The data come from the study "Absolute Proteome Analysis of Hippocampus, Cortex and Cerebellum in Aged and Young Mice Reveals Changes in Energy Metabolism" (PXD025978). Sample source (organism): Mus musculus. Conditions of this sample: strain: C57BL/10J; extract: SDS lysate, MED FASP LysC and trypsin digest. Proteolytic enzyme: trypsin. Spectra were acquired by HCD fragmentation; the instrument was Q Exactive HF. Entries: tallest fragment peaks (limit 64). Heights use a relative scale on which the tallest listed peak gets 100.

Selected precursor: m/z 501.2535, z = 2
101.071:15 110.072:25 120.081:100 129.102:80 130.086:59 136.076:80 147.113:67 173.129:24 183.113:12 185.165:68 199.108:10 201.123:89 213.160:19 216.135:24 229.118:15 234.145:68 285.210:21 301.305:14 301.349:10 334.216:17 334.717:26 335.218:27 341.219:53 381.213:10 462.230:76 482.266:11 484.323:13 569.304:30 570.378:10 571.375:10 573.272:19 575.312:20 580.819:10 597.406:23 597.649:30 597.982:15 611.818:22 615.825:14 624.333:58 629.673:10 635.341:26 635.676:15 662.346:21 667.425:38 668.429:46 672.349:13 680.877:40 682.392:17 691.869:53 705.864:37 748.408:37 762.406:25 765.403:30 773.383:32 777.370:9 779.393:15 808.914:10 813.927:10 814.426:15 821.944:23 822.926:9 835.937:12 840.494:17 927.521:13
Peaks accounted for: y1 +K (147.113) | y3 +PP (341.219) | y5 +CE (573.272) | y6 +V (672.349) | y7 +T (773.383) | b2 +DI (229.118) | y1-H2O (129.102) | y1-NH3 (130.086) | a2 (201.123)
Top candidate: DITVCEPPK
Estimated confidence: leaning, 65%
Alternative assignments: DLTVCEPPK [doubtful, 35%]
Precursor neutral mass: 1000.492 Da